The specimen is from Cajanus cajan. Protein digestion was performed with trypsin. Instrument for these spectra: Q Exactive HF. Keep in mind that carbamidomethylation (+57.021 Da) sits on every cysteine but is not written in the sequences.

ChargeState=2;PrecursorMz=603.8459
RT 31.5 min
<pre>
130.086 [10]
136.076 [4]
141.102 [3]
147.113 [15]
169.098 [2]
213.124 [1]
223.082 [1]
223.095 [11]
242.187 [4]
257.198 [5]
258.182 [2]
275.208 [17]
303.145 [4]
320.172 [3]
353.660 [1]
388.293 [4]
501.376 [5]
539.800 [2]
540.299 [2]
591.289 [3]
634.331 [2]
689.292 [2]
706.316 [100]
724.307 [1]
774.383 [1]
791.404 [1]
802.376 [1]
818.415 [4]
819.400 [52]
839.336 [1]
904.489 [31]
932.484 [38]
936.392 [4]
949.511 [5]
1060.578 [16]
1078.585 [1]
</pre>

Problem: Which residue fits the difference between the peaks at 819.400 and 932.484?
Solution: The gap amounts to 113.084; the matching residue is leucine or isoleucine (L/I) at residue mass 113.084.

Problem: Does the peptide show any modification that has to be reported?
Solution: No, none.

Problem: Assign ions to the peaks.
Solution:
ion	m/z
y1 +K	147.113
y2 +K	275.208
y3 +I	388.293
y4 +I	501.376
b2 +YR	320.172
b5 +EAA	591.289
b6 +D	706.316
b6++	353.660
b7 +I	819.400
b8 +I	932.484
b9 +K	1060.578
y1-NH3	130.086
y2-H2O	257.198
y2-NH3	258.182
b2-NH3	303.145
b6-NH3	689.292
b7-NH3	802.376
a7	791.404
a8	904.489
internal-IK	242.187
imm(Y)	136.076

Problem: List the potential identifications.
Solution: YREAADIIKK
P(correct): 99%

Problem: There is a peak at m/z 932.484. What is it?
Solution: For m/z 932.484, the assignment is b8: the first 8 residues (YREAADII), charge 1+.